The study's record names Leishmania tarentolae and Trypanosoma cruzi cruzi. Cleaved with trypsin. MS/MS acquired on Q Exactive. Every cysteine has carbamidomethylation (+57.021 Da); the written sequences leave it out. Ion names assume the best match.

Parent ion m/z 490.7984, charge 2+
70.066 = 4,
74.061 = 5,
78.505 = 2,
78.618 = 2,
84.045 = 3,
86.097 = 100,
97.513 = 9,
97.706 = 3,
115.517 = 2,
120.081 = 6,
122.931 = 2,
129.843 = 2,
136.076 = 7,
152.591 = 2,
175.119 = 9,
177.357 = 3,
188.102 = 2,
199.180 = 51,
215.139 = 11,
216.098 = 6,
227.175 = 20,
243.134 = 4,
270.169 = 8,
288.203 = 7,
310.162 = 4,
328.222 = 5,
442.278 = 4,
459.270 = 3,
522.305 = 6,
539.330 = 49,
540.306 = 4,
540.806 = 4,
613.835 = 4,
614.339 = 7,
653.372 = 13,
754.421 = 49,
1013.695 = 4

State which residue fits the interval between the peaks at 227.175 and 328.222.
Here the gap is 101.047, a match for threonine (T) with its residue mass of 101.048.

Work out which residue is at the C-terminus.
Arginine, symbol R.

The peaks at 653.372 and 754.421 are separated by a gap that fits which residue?
Peak-to-peak difference 101.049; matches threonine (T), residue mass 101.048.

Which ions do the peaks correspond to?
y1 +R 175.12; y2 +L 288.20; y4 +GP 442.28; y5 +P 539.33; y5(2+) 270.17; y6 +N 653.37; y7 +T 754.42; b2 +LI 227.18; b3 +T 328.22; y5-17 522.31; a2 199.18; int(TN-28) 188.10; int(IT) 215.14; int(TN) 216.10; imm P 70.07; imm T 74.06; imm L/I 86.10

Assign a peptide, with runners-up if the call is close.
LITNPGPLR - almost certain, 99%

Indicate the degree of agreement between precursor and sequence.
The m/z should be 490.7980 in theory, so the error is +0.8 ppm.

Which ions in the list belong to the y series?
y1, y2, y4, y5, y6 and y7.

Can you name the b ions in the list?
b2 and b3.